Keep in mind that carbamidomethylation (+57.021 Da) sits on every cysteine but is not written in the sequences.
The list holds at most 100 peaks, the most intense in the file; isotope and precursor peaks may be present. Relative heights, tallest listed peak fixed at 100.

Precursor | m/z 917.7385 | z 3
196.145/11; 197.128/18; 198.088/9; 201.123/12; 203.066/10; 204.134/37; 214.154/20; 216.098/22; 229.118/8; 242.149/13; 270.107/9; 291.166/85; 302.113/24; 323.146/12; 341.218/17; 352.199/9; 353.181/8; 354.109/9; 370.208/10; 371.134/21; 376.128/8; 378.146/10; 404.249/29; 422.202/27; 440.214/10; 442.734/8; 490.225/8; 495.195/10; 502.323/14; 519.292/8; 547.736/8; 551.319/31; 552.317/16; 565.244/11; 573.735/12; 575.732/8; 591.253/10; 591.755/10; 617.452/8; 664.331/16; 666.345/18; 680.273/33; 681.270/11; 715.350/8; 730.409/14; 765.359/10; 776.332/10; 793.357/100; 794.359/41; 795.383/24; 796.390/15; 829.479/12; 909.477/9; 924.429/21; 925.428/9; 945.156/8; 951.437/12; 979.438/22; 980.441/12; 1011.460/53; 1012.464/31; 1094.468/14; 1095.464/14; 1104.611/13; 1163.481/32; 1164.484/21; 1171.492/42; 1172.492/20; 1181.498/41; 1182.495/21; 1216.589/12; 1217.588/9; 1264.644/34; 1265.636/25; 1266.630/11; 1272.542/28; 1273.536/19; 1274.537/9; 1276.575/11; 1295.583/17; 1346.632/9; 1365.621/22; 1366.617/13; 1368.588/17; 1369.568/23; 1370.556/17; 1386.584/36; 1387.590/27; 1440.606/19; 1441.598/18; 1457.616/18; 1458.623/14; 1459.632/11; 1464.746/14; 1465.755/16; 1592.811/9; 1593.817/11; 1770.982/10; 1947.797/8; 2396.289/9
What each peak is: internal-NT-H2O 198.088, internal-SL 201.123, internal-DS 203.066, y2 204.134, internal-NT 216.098, internal-DL 229.118, y3 291.166, internal-WD 302.113, b3 323.146, internal-NTC 376.128, y4 404.249, b8++ 490.225, internal-HNQD 495.195, b9++ 547.736, y5 551.319, b5 565.244, b10++ 591.253, b10++ 13C 591.755, y6 666.345, b6 680.273, b6 13C 681.270, a7 765.359, b7-NH3 776.332, b7 793.357, b7 13C 794.359, y7 795.383, y7 13C 796.390, y8 924.429, y8 13C 925.428, a8 951.437, b8 979.438, b8 13C 980.441, y9 1011.460, y9 13C 1012.464, b9 1094.468, b9 13C 1095.464, b10-H2O 1163.481, b10-H2O 13C 1164.484, y10 1171.492, y10 13C 1172.492, b10 1181.498, b10 13C 1182.495, y11 1272.542, y11 13C 1273.536, y11 13C2 1274.537, b11-H2O 1276.575, b12 1365.621, b12 13C 1366.617, y12-NH3 1369.568, y12 1386.584, y12 13C 1387.590, y13-NH3 1440.606, y13-NH3 13C 1441.598, y13 1457.616, y13 13C 1458.623, y13 13C2 1459.632
Candidates, best first: {"NAHNQDLWDSLANTCSEEDFISGK": 0.99}
Precursor mass error: +2.1 ppm
Matched intensity: 68%
Source protein: Aminopeptidase (erap2, A0A8C4I539)
Taxon: Dicentrarchus labrax
Measured neutral mass: 2750.194 Da
Likely interfering peptide: QIQSLCFQVNNLLEK (2+), giving b2 242.149, b3 370.208, y4 502.323, y6 730.409, y7 829.479, y9 1104.611, y12 1464.746, y13 1592.811

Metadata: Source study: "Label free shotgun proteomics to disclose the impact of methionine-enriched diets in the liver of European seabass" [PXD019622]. organism=Dicentrarchus labrax. Experimental condition: material: liver; time: 85 days of feeding. Enzyme: trypsin. Instrument for these spectra: Q Exactive.